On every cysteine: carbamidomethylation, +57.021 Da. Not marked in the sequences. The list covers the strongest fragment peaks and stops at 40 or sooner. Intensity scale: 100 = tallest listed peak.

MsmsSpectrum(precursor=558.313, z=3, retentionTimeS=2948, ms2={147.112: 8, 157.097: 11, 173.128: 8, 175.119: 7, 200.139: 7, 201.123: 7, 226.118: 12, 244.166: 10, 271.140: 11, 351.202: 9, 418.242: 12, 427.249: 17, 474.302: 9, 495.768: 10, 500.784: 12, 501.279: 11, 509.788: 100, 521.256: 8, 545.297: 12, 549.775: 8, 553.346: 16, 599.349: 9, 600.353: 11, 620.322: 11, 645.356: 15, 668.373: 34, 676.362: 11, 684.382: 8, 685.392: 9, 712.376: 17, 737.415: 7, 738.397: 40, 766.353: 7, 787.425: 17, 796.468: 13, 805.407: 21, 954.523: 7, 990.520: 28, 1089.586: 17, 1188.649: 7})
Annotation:
y1: 175.119
y4: 474.302
y6: 676.362
y7: 805.407
y9: 990.520
y9^2: 495.768
y10: 1089.586
y10^2: 545.297
y11: 1188.649
y12^2: 645.356
y15^2: 787.425
b2: 157.097
b3: 271.140
ID: VGNLTVVGKESDSVLR
Match probability: 99%
Chemical formula: C71H125N21O25; Calculated mass: 1671.9155 Da; Matched intensity: 30%; Protein: Aspartate aminotransferase, cytoplasmic (Got1, P05201); Position in protein: 268-283; Neutral mass: 1671.917 Da

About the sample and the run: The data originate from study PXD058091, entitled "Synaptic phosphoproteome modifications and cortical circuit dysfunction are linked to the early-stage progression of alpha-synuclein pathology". Species: Mus musculus. Conditions of this sample: strain: C57; material: sensorimotor cortex homogenate; treatment: monomeric alpha-synuclein (control); time: 3 months post-injection; extract: phosphopeptide enrichment (PolyMAC). The digest was prepared with trypsin. Instrument: Orbitrap Fusion Lumos (fragmentation by HCD).